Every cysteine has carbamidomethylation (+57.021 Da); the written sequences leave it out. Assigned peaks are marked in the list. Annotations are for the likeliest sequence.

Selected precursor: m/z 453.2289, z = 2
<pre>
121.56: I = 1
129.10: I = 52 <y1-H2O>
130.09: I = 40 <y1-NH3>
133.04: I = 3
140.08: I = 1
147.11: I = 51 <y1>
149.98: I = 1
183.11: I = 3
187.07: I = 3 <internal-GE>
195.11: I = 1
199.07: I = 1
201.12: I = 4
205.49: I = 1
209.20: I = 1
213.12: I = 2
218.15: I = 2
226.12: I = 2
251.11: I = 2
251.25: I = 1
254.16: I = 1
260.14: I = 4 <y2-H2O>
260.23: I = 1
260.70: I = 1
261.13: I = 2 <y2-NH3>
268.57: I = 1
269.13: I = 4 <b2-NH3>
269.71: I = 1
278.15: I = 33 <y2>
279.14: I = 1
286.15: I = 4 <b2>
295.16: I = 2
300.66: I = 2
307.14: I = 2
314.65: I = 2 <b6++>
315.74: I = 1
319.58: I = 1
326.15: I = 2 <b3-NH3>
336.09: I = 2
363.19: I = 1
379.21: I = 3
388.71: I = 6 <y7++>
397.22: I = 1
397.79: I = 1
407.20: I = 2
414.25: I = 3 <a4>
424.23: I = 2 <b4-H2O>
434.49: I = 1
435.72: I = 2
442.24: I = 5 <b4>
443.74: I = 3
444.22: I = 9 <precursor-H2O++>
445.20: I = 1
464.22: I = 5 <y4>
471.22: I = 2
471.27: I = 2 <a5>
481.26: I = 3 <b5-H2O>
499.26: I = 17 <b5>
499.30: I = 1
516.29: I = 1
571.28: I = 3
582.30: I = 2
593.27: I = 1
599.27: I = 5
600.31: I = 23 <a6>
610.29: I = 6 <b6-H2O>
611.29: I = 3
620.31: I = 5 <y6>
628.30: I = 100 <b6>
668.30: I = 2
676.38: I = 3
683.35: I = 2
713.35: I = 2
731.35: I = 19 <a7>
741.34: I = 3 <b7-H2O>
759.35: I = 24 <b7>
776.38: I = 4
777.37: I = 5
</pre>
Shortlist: {"ERGVGEMK": "99%"}
Modifications: none
Molecular formula: C36H64N12O13S
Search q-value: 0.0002
Order taken from the database: G3-V4

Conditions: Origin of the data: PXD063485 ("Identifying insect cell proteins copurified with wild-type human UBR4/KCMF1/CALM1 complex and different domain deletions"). Organism of origin: Trichoplusia ni. The sample: strain: High Five cells; material: purified recombinant human UBR4/KCMF1/CALM1 complex with copurified insect proteins; extract: HisTrap affinity and size-exclusion purification. Peptides were generated by digestion with trypsin. Fragment spectra were generated by HCD and measured on Orbitrap Exploris 480.